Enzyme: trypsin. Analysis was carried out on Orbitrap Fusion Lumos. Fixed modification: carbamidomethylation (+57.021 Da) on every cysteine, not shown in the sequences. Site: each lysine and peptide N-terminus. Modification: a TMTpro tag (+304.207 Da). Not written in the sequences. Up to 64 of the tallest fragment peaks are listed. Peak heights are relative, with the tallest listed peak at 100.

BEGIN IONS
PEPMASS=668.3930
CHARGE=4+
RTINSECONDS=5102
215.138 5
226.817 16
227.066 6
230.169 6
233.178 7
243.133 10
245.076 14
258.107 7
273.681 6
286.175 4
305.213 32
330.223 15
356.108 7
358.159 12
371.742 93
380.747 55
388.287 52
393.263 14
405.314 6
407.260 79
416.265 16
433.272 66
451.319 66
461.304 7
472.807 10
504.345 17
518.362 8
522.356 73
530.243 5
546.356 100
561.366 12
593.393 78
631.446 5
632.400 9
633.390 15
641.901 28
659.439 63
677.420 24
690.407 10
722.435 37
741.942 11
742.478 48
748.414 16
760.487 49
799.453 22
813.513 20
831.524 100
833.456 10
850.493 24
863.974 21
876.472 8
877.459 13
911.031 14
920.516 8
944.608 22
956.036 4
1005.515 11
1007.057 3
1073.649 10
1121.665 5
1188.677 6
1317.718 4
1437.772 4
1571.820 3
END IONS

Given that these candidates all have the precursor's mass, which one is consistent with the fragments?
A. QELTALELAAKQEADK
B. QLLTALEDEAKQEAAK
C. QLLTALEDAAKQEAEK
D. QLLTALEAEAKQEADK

QLLTALEDEAKQEAAK, labeled B.

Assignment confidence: firm, 99%
Fragment ions:
- 215.138: LT internal
- 227.066: ED-H2O internal
- 243.133: LE internal
- 245.076: ED internal
- 258.107: QE internal
- 286.175: LTA internal
- 305.213: cleaved tag
- 358.159: LED internal
- 433.272: b1
- 451.319: y1
- 504.345: y2-H2O
- 518.362: a2
- 522.356: y2
- 546.356: b2
- 561.366: KQ internal
- 593.393: y3
- 631.446: a3
- 632.400: AKQ internal
- 633.390: y6-NH3++
- 641.901: y6++
- 659.439: b3
- 677.420: y7++
- 690.407: KQE internal
- 722.435: y4
- 741.942: y8++
- 742.478: b4-H2O
- 748.414: DEAK internal
- 760.487: b4
- 799.453: y9++
- 813.513: b5-H2O
- 831.524: b5
- 850.493: y5
- 863.974: y10++
- 911.031: b11++
- 920.516: y11++
- 944.608: b6
- 956.036: y12++
- 1073.649: b7
- 1188.677: b8
- 1317.718: b9